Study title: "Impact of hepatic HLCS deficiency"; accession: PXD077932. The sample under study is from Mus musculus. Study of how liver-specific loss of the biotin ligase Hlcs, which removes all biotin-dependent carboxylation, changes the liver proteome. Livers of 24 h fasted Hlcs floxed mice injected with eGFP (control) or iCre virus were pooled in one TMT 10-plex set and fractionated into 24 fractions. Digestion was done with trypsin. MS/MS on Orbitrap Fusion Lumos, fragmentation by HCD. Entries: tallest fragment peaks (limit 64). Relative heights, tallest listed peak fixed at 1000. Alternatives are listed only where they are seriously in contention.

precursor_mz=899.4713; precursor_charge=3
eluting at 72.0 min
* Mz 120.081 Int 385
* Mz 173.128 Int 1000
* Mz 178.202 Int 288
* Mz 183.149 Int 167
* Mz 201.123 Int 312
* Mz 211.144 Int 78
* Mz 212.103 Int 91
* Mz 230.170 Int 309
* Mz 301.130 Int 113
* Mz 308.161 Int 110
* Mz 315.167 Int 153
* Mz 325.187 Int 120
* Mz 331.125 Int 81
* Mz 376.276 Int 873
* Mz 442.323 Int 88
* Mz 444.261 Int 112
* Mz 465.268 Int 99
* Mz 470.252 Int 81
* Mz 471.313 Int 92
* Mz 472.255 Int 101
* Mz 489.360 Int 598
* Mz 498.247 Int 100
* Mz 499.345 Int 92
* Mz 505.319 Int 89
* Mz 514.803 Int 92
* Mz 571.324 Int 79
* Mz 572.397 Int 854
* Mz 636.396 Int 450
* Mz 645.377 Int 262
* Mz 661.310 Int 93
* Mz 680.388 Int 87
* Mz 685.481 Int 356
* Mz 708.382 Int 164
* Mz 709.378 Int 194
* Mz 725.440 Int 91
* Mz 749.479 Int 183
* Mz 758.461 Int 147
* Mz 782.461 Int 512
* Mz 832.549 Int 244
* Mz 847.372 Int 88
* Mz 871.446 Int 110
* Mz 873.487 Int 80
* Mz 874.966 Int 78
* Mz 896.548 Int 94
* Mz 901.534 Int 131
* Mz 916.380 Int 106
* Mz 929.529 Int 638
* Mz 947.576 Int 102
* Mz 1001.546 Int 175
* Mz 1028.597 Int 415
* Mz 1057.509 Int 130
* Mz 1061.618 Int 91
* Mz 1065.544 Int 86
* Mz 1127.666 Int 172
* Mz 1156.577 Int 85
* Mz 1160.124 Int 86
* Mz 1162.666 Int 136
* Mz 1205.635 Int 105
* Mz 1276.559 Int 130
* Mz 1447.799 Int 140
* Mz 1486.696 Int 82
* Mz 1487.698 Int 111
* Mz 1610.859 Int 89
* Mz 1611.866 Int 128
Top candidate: SINPLGGFVHYGEVTNDFIM[Oxidation]LK[TMT6plex]
Estimated probability: 90%
Could also be: -
Monoisotopic mass: 2695.3883 Da
Error: +1.4 ppm
Matched intensity: 53%
Bonds covered: 7 of 21
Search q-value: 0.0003
Observed mass: 2695.392 Da
Peaks accounted for: 120.08 -> immonium F, 173.13 -> a2, 201.12 -> b2, 230.17 -> tag ion, 315.17 -> b3, 325.19 -> int INP, 331.13 -> int TND, 376.28 -> y1, 472.26 -> int PLGGF, 489.36 -> y2, 571.32 -> int PLGGFV, 572.40 -> y3-CH4SO, 636.40 -> y3, 685.48 -> y4-CH4SO, 749.48 -> y4, 832.55 -> y5-CH4SO, 896.55 -> y5, 947.58 -> y6-CH4SO, 1061.62 -> y7-CH4SO, 1162.67 -> y8-CH4SO, 1447.80 -> y11-CH4SO, 1610.86 -> y12-CH4SO, 1611.87 -> y12-CH4SO 13C